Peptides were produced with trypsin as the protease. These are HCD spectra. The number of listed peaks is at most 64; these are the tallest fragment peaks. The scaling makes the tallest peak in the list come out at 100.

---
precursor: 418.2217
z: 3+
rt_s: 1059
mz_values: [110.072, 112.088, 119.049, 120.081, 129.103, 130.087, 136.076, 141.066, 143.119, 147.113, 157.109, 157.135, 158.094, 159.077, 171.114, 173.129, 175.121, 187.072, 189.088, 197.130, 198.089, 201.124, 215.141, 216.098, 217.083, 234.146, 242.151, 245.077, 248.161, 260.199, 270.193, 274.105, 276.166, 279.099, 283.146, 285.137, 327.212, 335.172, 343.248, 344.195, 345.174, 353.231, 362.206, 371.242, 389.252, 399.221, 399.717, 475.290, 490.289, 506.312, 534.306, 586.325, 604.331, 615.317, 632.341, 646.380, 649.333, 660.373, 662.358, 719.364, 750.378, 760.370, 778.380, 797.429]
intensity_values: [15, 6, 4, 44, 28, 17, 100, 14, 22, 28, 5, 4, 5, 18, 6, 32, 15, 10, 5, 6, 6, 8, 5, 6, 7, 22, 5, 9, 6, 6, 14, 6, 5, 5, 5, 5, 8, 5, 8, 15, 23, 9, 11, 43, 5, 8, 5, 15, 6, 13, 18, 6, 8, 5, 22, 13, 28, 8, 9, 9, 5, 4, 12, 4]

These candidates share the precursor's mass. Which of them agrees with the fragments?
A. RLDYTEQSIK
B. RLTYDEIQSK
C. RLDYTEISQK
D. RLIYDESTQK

B, sequence RLTYDEIQSK. Counting the matched b and y ions gives 7 for A, 11 for B, 7 for C and 2 for D.

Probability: 0.99
Fragment annotation: {"147.113": "y1", "234.146": "y2", "362.206": "y3", "475.290": "y4", "604.331": "y5", "719.364": "y6", "270.193": "b2", "371.242": "b3", "534.306": "b4", "649.333": "b5", "778.380": "b6", "129.103": "y1-H2O", "130.087": "y1-NH3", "344.195": "y3-H2O", "345.174": "y3-NH3", "586.325": "y5-H2O", "353.231": "b3-H2O", "760.370": "b6-H2O", "343.248": "a3", "506.312": "a4", "750.378": "a6", "197.130": "int. LT-H2O", "198.089": "int. QS-H2O", "215.141": "int. LT", "216.098": "int. QS", "217.083": "int. DE-CO", "242.151": "int. IQ", "245.077": "int. DE", "279.099": "int. YD", "112.088": "imm R-NH3", "136.076": "imm Y"}